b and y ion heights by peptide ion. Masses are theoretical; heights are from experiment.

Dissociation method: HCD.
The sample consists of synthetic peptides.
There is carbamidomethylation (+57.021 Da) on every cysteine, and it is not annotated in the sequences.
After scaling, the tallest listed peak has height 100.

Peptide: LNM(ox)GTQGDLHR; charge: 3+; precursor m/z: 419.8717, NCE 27
597.31/100.0 (y5)
515.74/54.0 (y9^2+)
572.76/53.0 (y10^2+)
442.22/46.0 (y8^2+)
883.44/46.0 (y8)
425.26/43.0 (y3)
213.13/39.0 (y3^2+)
175.12/37.0 (y1)
312.18/36.0 (y2)
725.37/32.0 (y6)
228.13/29.0 (b2)
540.29/20.0 (y4)
299.16/12.0 (y5^2+)
826.42/8.0 (y7)
363.19/6.0 (y6^2+)
375.17/6.0 (b3)
533.24/5.0 (b5)
156.59/3.0 (y2^2+)

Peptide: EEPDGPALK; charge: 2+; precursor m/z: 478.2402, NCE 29
349.20/100.0 (y7^2+)
697.39/46.0 (y7)
485.31/17.0 (y5)
600.34/13.0 (y6)
259.09/9.0 (b2)
147.11/5.0 (y1)
428.29/3.0 (y4)
260.20/2.0 (y2)

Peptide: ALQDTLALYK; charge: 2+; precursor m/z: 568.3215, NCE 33
823.46/100.0 (y7)
951.51/95.0 (y8)
494.30/63.0 (y4)
310.18/62.0 (y2)
185.13/56.0 (b2)
423.26/43.0 (y3)
708.43/41.0 (y6)
147.11/26.0 (y1)
607.38/26.0 (y5)
529.26/17.0 (b5)
642.35/10.0 (b6)
313.19/8.0 (b3)
476.26/6.0 (y8^2+)
428.21/3.0 (b4)
1064.60/3.0 (y9)
354.72/2.0 (y6^2+)
532.80/2.0 (y9^2+)
713.38/2.0 (b7)